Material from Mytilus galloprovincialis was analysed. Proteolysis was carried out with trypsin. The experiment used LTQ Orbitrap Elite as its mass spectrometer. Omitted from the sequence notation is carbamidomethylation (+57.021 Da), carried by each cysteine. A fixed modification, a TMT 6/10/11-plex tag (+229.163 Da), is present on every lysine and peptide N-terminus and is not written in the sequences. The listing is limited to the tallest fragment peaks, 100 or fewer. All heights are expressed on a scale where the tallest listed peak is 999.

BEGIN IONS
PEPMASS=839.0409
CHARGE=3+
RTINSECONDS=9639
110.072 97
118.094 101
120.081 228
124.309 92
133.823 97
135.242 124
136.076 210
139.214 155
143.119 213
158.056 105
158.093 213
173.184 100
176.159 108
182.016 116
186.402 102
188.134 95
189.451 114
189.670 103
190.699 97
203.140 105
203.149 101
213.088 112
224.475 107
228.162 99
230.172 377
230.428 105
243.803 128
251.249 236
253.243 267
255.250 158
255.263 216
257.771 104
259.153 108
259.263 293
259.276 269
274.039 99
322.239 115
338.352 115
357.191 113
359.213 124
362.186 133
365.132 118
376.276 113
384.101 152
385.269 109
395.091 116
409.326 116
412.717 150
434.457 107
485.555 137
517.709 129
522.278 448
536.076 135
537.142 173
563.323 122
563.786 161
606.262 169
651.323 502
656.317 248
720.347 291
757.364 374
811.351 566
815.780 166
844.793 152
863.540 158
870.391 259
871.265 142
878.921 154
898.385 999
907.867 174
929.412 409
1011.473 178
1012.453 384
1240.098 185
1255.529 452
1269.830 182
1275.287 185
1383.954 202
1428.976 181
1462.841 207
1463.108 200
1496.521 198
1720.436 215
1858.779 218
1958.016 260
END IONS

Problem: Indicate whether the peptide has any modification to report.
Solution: Yes, this peptide has oxidation on M11.

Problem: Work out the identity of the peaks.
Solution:
120.081 immonium F
136.076 immonium Y
158.093 y1-NH3
230.172 whole tag
359.213 b1
362.186 y3-NH3
522.278 b2
651.323 b3
656.317 y6
757.364 y7
811.351 b4
870.391 a5
898.385 b5
929.412 y9
1011.473 b6
1012.453 y10-CH4SO
1255.529 b8

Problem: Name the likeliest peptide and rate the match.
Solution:
1. EYECSLEDALM[+15.9949]GDTGGYFGR	90%

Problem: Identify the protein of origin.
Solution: Annexin (MGAL_10B044679, A0A8B6DAC4), residues 118 to 137.

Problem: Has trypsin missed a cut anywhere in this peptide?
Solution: It has none.

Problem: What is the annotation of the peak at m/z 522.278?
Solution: The identity of the m/z 522.278 peak is b2: the first 2 residues (EY), charge 1+.

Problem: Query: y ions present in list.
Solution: y6, y7 and y9.